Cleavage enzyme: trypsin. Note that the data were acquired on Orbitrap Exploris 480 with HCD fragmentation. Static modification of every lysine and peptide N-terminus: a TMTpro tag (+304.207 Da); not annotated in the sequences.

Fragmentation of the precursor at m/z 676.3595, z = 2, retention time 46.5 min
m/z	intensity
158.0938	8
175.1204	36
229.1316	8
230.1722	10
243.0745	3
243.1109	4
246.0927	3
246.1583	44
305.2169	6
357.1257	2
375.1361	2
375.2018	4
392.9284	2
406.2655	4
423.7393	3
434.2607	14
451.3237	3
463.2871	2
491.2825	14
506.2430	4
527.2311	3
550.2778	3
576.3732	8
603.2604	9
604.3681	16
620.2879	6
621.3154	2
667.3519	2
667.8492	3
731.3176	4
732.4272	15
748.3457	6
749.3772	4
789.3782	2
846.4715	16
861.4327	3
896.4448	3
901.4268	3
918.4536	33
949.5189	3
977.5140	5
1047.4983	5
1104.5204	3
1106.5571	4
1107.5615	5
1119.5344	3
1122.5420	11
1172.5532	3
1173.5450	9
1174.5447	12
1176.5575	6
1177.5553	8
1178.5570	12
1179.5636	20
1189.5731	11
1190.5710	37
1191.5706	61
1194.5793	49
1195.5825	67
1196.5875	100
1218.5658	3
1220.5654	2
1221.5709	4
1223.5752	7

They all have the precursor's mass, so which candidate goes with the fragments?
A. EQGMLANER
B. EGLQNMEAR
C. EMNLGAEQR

Best fit: B

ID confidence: almost certain
Fragment matches:
y1 +R 175.1204
y2 +A 246.1583
y3 +E 375.2018
y4 +M 506.2430
y5 +N 620.2879
y6 +Q 748.3457
y7 +L 861.4327
y8 +G 918.4536
b1 +E 434.2607
b2 +G 491.2825
b3 +L 604.3681
b4 +Q 732.4272
b5 +N 846.4715
b6 +M 977.5140
b7 +E 1106.5571
y1-NH3 158.0938
y2-NH3 229.1316
y5-NH3 603.2604
y6-NH3 731.3176
y8-NH3 901.4268
a1 406.2655
a2 463.2871
a3 576.3732
a6 949.5189
parent-H2O++ 667.3519
parent-NH3++ 667.8492
internal NME-H2O 357.1257
internal NME 375.1361
whole tag 305.2169
b7 13C 1107.5615